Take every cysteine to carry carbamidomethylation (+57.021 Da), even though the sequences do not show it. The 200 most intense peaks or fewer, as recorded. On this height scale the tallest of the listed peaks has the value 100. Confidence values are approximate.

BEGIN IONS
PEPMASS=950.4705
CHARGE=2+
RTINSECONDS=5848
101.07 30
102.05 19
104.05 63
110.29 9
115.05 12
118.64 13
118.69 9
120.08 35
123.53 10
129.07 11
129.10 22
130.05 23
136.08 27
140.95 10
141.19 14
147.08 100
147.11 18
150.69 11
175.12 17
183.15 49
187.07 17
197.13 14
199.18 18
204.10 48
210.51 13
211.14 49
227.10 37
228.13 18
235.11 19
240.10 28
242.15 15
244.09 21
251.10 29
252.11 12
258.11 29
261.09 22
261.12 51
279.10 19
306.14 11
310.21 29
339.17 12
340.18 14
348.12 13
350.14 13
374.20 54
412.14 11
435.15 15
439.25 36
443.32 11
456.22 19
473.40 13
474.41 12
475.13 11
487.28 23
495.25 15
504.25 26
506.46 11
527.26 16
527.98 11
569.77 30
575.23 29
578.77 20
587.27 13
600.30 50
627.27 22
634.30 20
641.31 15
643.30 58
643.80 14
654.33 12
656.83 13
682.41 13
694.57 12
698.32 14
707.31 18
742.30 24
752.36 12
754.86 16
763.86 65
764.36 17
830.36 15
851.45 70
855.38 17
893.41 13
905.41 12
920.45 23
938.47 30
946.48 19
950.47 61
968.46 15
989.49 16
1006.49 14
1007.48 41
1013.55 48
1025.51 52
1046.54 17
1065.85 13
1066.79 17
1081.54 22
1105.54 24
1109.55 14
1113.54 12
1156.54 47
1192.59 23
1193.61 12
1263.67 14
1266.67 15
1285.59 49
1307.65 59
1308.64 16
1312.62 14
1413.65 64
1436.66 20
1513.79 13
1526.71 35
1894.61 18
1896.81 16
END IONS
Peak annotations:
101.07	immonium Q
102.05	immonium E
104.05	immonium M
129.07	y1-H2O
130.05	y1-NH3
147.08	y1
187.07	y2-NH3
197.13	b2
204.10	y2
228.13	internal IGG
244.09	y3-NH3
261.12	y3
348.12	internal SME
374.20	y4
456.22	b5
487.28	y5
527.26	b6
641.31	b8
851.45	b10
920.45	b11-H2O
938.47	b11
950.47	precursor^2
1007.48	b12-H2O
1025.51	b12
1156.54	b13
1285.59	b14
1413.65	b15
1526.71	b16
Peptide call: VPAGMAGGPLSSMEQLIGGQ
Confidence: very high
Explained intensity: 37%; Bond coverage: 14 of 19; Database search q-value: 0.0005; Protein match: Uncharacterized protein (Mp_7g18270, A0AAF6C119); Protein positions: 276-295; Species: Marchantia polymorpha; Order taken from the database: V1-P2, A3-M5, P9-L10

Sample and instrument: The specimen is from Marchantia polymorpha. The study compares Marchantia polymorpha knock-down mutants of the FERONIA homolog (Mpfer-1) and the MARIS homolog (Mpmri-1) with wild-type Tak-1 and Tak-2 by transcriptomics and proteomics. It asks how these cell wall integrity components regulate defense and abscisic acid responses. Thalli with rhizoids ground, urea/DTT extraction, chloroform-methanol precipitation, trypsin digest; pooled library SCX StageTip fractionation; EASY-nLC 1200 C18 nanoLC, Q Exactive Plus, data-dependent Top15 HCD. Recorded for this sample: run type: fraction series; material: thallus with rhizoids; pooled conditions: Tak-1, Tak-2, Mpfer-1, Mpmri-1; extract: strong cation exchange fractionation; fraction: SCX fraction 5. Protease for the digest: trypsin. Instrument: Q Exactive Plus; fragmentation: HCD.